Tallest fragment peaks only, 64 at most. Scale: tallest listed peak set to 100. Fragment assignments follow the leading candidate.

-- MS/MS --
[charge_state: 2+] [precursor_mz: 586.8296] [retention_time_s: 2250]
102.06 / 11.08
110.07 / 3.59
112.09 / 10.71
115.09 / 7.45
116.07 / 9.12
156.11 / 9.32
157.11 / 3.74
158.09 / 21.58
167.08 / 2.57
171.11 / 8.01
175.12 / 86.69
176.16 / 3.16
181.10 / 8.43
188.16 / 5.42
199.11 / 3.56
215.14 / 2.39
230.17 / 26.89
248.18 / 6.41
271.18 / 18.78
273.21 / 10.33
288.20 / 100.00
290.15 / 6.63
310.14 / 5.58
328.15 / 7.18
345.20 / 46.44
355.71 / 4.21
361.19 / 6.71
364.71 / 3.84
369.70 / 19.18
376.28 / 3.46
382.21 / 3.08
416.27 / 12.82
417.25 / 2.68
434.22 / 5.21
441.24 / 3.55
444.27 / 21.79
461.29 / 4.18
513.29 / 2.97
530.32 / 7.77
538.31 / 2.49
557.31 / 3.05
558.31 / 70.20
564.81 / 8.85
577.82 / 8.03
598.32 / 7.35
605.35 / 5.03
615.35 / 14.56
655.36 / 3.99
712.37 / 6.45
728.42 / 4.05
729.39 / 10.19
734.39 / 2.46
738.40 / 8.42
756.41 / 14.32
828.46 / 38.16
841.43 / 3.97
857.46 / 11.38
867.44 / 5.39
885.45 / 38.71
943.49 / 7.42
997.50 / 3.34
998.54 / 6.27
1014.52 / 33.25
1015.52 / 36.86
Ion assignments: 288.20 -> y2, 175.12 -> y1, 558.31 -> b3, 345.20 -> b1, 885.45 -> b6, 828.46 -> y7, 230.17 -> intact tag, 444.27 -> b2, 158.09 -> y1-NH3, 271.18 -> y2-NH3, 615.35 -> y5, 756.41 -> b5, 416.27 -> a2, 857.46 -> a6, 102.06 -> immonium E, 112.09 -> immonium R-NH3, 729.39 -> y6, 181.10 -> int. PT-H2O, 738.40 -> b5-H2O, 577.82 -> p-H2O^2, 171.11 -> int. PT-CO, 530.32 -> a3, 598.32 -> y5-NH3, 328.15 -> int. PTE, 712.37 -> y6-NH3, 998.54 -> b7, 310.14 -> int. PTE-H2O, 867.44 -> b6-H2O, 728.42 -> a5, 655.36 -> b4, 157.11 -> y1-H2O, 199.11 -> int. PT, 441.24 -> int. PTEL, 417.25 -> y3
Putative peptide: [TMT6plex]-DVNPTELR [firm]
Monoisotopic mass: 1171.6400 Da | Mass error: +4.0 ppm | Explained intensity: 74% | Cleavages seen: 7 of 7 | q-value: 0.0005 | Source protein: Collagen type VI alpha 3 chain (COL6A3, A0A669BIT2) | Organism: Oreochromis niloticus | Residues whose order the peaks leave open: none

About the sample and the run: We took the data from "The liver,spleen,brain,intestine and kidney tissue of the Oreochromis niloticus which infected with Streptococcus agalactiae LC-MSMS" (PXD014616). organism=Oreochromis niloticus niloticus. Nile tilapia were infected with a virulent Streptococcus agalactiae strain (HN016) or its attenuated passage-derived strain (YM001), alongside uninfected controls, to study how the pathogen causes acute meningitis. Host tissues were analysed by TMT-labelled quantitative proteomics with high-pH peptide fractionation. Enzyme: trypsin. Acquisition details: instrument Q Exactive, fragmentation HCD.